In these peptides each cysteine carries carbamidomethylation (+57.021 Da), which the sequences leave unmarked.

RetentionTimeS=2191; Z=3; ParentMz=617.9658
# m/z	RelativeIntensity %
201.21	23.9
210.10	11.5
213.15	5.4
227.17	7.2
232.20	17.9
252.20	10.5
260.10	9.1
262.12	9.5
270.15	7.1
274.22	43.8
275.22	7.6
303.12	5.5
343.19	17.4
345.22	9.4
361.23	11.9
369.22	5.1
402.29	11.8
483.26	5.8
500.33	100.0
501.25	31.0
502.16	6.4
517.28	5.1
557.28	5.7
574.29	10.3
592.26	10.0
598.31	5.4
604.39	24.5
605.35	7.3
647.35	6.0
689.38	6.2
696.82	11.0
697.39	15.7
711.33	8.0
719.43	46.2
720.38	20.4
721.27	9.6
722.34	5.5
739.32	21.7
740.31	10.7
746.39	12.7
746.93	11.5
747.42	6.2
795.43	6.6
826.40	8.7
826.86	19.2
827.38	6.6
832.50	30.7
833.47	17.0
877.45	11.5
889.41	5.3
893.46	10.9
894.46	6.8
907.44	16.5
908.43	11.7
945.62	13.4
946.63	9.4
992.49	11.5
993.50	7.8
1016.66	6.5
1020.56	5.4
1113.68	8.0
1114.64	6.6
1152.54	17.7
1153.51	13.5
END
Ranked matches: {"CPSCSFPALLDSDVKR": "highly likely, 90%"}
Mods: only the fixed ones
Molecular formula: C78H126N22O26S2
Monoisotopic mass: 1850.8655 Da
Backbone bonds with an ion: 10 of 15
Protein's organism: Homo sapiens
Neutral mass: 1850.876 Da
What each peak is:
- 345.22: b3
- 402.29: y3
- 517.28: y4
- 557.28: y10²⁺
- 574.29: b5-H2O
- 592.26: b5
- 604.39: y5
- 605.35: y5 isotope
- 711.33: a6
- 719.43: y6
- 720.38: y6 isotope
- 739.32: b6
- 740.31: b6 isotope
- 832.50: y7
- 833.47: y7 isotope
- 889.41: b8-H2O
- 907.44: b8
- 908.43: b8 isotope
- 945.62: y8
- 946.63: y8 isotope
- 1016.66: y9
- 1020.56: b9
- 1113.68: y10
- 1114.64: y10 isotope

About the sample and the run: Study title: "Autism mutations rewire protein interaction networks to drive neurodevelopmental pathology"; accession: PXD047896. The material is from Homo sapiens. Recorded for this sample: method: Orbitrap Fusion Lumos, label-free. Proteins were subjected to digestion with trypsin. Method used for fragmentation: HCD. Fragment tolerance: 0.5 m/z.